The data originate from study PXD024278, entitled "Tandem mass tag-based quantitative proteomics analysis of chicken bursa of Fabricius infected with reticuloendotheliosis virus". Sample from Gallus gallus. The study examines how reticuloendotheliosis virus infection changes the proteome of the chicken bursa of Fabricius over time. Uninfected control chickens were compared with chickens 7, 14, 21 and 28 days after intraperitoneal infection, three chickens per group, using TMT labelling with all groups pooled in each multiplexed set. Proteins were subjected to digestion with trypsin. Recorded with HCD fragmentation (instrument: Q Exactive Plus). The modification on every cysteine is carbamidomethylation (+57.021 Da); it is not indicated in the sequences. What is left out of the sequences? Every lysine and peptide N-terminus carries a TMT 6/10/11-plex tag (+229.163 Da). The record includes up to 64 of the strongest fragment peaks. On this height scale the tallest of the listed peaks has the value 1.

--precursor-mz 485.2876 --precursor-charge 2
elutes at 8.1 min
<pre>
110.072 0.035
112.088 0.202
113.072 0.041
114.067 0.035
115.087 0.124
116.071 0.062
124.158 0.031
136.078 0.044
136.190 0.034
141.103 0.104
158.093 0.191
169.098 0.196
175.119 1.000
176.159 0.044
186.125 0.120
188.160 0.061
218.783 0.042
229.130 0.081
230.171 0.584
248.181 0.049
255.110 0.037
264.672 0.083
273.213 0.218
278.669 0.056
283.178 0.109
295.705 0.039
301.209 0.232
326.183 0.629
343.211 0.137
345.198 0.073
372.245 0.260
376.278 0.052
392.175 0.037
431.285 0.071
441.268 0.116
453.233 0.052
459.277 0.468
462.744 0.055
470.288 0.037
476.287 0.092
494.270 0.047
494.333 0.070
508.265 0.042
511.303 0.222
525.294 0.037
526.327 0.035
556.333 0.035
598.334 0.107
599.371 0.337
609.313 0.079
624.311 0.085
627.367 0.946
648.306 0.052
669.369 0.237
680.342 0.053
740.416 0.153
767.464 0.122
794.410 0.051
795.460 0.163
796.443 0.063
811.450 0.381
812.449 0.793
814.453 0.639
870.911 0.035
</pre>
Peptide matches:
1) AASPAPAR | near certain, 99%
Elemental formula: C39[13C]4H73N12[15N]O12 | Calculated monoisotopic mass: 968.5606 Da | Matched intensity: 63% | Cleavages seen: 6 of 7 | Source protein: Fatty acid amide hydrolase 2 (FAAH2, A0A8V0YXV3) | Residues: 36-43 | Protein's organism: Gallus gallus | Precursor neutral mass: 968.561 Da | Order not shown by the fragments: P6-A7
Marked peaks:
- y1, 175.119
- b5, 627.367
- y3-NH3, 326.183
- tag ion, 230.171
- b3, 459.277
- a5, 599.371
- b2, 372.245
- y7, 669.369
- b1, 301.209
- y5, 511.303
- a1, 273.213
- imm. R-NH3, 112.088
- int. PA, 169.098
- y1-NH3, 158.093
- b7, 795.460
- y3, 343.211
- a7, 767.464
- b3-H2O, 441.268
- y6, 598.334
- int. PA-CO, 141.103
- prec-H2O^2+, 476.287
- y2-NH3, 229.130
- a3, 431.285
- y5-NH3, 494.270
- b4, 556.333